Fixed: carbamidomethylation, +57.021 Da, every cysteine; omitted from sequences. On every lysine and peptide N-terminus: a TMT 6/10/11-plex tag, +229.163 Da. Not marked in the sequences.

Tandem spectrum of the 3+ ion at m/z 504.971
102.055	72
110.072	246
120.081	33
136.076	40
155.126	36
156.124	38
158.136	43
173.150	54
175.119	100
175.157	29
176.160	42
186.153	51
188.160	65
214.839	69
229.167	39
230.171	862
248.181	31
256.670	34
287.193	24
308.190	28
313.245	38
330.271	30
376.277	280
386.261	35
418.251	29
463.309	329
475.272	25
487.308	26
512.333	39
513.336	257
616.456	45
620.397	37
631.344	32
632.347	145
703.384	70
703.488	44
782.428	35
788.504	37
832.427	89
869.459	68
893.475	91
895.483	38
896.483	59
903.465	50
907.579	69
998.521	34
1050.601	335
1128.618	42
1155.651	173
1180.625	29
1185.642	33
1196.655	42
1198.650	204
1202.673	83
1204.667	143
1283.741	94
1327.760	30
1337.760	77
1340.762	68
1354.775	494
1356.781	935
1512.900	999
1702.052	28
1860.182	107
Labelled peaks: 376.277 y1 +K, 463.309 y2 +S, 782.428 y5 +GFN(+0.98), 869.459 y6 +S, 287.193 b1 +G, 788.504 b4 +KSG, 1050.601 b6 +FN(+0.98), 616.456 a2, 703.488 a3, 1512.900 p, 120.081 immonium F, 230.171 whole tag
Interpretation: GKSGFN(+0.98)SK (98%)
PTMs: deamidation on N6
Matched intensity: 39%
Bond coverage: 6 of 7
Stretches of unproven order: F5-N6

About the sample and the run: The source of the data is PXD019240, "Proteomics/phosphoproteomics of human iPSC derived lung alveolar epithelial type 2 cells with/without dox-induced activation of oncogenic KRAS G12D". The sample originates from Homo sapiens. Conditions of this sample: strain: iPSC line with NKX2-1 GFP and SFTPC tdTomato reporters; material: iPSC-derived alveolar epithelial type 2 cells; genotype: doxycycline-inducible KRAS G12D in AAVS1; extract: whole proteome; tmt mix: doxycycline vs vehicle. The peptides come from proteins digested with trypsin. For these measurements the instrument was Q Exactive HF-X. Where isotope peaks gave a fragment's charge, it was converted to its singly charged m/z.